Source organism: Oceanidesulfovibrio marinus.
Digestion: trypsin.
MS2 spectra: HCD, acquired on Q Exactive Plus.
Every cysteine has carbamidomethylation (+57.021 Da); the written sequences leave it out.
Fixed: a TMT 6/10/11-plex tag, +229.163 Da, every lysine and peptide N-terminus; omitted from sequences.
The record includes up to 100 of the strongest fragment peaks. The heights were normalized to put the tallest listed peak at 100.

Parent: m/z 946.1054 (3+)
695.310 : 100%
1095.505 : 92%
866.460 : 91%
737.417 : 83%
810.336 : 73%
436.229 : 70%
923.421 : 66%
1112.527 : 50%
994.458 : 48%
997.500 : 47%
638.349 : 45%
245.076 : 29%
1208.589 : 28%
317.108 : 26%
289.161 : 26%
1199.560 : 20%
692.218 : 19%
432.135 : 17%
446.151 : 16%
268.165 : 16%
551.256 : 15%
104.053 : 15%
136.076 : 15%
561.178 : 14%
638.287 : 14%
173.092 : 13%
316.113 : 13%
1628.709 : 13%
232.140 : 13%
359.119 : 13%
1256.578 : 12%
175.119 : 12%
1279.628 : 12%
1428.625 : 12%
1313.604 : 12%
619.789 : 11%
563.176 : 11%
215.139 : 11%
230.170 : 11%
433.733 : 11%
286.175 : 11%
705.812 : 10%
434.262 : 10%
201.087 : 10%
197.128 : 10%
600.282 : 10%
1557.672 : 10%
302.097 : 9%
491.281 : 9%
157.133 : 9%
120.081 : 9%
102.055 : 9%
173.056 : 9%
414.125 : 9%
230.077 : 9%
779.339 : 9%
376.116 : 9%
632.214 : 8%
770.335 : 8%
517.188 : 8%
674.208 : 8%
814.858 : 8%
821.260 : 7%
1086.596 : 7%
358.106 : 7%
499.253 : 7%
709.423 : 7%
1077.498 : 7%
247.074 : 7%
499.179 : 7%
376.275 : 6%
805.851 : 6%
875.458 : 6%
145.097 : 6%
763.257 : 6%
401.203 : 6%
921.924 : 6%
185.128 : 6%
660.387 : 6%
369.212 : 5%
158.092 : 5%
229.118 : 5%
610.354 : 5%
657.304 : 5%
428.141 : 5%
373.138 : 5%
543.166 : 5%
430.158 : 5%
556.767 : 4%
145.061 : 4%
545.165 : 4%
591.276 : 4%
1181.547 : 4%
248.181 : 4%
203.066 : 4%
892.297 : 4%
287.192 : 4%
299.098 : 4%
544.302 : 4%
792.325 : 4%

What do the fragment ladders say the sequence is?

The precursor at m/z 946.1054, charge 3+, has a neutral mass of 2835.294 Da.

y series, C-terminal end first, starting from the mass of water plus a proton (19.018):
y1 175.119: +156.101 = R
y2 232.140: +57.021 = G
y3 289.161: +57.021 = G
y4 436.229: +147.068 = F
y5 551.256: +115.027 = D
y6 638.287: +87.031 = S
y7 695.310: +57.023 = G
y8 810.336: +115.026 = D
y9 923.421: +113.085 = L/I
y10 994.458: +71.037 = A
y11 1095.505: +101.047 = T
y12 1208.589: +113.084 = L/I
y13 1279.628: +71.039 = A
How far from the last y ion to MH+? 1556.67 = an open gap

b series (read from the N-terminus; start 1.007, a proton):
b1 287.192: +286.185 = G with the terminal +229.16
b2 434.262: +147.070 = F
b3 491.281: +57.019 = G
b4 638.349: +147.068 = F
b5 737.417: +99.068 = V
b6 866.460: +129.043 = E
b7 997.500: +131.040 = M
b8 1112.527: +115.027 = D
b9 1199.560: +87.033 = S
b10 1256.578: +57.018 = G
b11 1313.604: +57.026 = G
b12 1428.625: +115.021 = D
b13 1557.672: +129.047 = E
b14 1628.709: +71.037 = A

Result: GFGFVEMDSGGDEAITALDGSDFGGR, 2835.286 Da (calculated). The masses do not tell L from I, so that choice is not read from the ladders.

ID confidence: near certain
Matched peaks:
imm(E)	102.055
imm(M)	104.053
imm(F)	120.081
int(SG)	145.061
int(TA-CO)	145.097
int(AI-CO)	157.133
y1-NH3	158.092
int(GD)	173.056
int(TA)	173.092
y1	175.119
int(AI)	185.128
int(IT-H2O)	197.128
int(EA)	201.087
int(DS)	203.066
int(IT)	215.139
int(VE)	229.118
int(GGD)	230.077
intact tag	230.170
y2	232.140
int(DE)	245.076
int(MD)	247.074
int(AIT-H2O)	268.165
int(AIT)	286.175
b1	287.192
y3	289.161
int(GDE)	302.097
int(DEA)	316.113
int(DSGG)	317.108
int(EMD-H2O)	358.106
int(GGDE)	359.119
int(GDEA)	373.138
int(EMD)	376.116
int(TALD)	401.203
b2	434.262
y4	436.229
b3	491.281
y5	551.256
a4	610.354
y6	638.287
b4	638.349
y7	695.310
a5	709.423
b5	737.417
y8-H2O	792.325
y8	810.336
b6	866.460
y9	923.421
y10	994.458
b7	997.500
y11-H2O	1077.498
y11	1095.505
b8	1112.527
b9-H2O	1181.547
b9	1199.560
y12	1208.589
b10	1256.578
y13	1279.628
b11	1313.604
b12	1428.625
b13	1557.672
b14	1628.709